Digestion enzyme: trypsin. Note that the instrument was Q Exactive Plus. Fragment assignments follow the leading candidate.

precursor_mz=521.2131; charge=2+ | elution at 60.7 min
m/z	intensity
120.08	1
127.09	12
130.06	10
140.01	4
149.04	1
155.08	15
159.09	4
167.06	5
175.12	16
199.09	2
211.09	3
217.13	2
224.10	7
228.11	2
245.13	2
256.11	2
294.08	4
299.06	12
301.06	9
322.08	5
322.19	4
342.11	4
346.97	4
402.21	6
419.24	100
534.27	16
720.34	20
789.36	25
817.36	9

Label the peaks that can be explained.
175.12 (y1 +R); 322.19 (y2 +F); 419.24 (y3 +P); 534.27 (y4 +D); 720.34 (y5 +W); 155.08 (b2 +GP); 322.08 (b3 +S(ph)); 402.21 (y3-NH3); 789.36 (y6-H3PO4); 224.10 (b3-H3PO4); 127.09 (a2); 294.08 (a3); 217.13 (PF-CO internal); 245.13 (PF internal); 120.08 (Imm-F); 159.09 (Imm-W)

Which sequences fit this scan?
GPS(ph)WDPFR
Reliability: very strong

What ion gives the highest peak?
m/z 419.24 represents y3, namely the last 3 residues (PFR), charge 1+.

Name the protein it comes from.
Heat shock protein beta-1 (HSPB1, P04792), residues 13 to 20.

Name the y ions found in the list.
y1, y2, y3, y4 and y5.